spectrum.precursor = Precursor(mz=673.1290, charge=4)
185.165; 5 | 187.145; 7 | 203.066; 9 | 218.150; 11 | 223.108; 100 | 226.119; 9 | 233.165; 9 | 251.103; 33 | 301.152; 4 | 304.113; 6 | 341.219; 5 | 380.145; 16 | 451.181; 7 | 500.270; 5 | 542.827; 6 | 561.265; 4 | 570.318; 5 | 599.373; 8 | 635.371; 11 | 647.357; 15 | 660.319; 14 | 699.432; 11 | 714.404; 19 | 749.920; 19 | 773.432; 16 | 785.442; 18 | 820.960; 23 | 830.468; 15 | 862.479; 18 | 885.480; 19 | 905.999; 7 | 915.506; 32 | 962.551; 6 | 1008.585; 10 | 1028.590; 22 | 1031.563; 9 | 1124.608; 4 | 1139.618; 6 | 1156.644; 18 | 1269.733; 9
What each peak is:
b2 203.066
b3 304.113
y10²⁺ 542.827
y11²⁺ 599.373
y13²⁺ 699.432
y18²⁺ 1008.585
b21-NH3²⁺ 1156.644
Possible identities:
- SDTLEKPLFNFSLITAGLRKPVDK | 90%
Elemental formula: C123H201N31O36
Theoretical neutral mass: 2688.4851 Da
Mass error: +0.7 ppm
Bond coverage: 6 of 23
Observed mass: 2688.487 Da
Order taken from the database: S1-D2, L4-K6, P7-F11, S12-L13, T15-K24

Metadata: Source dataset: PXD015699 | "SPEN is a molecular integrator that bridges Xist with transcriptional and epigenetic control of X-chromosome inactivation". Derived from Mus musculus. The sample: material: nuclear extract; extract: GFP-trap immunoprecipitate. Proteolysis was carried out with trypsin. Instrument: Q Exactive HF-X; fragmentation: HCD.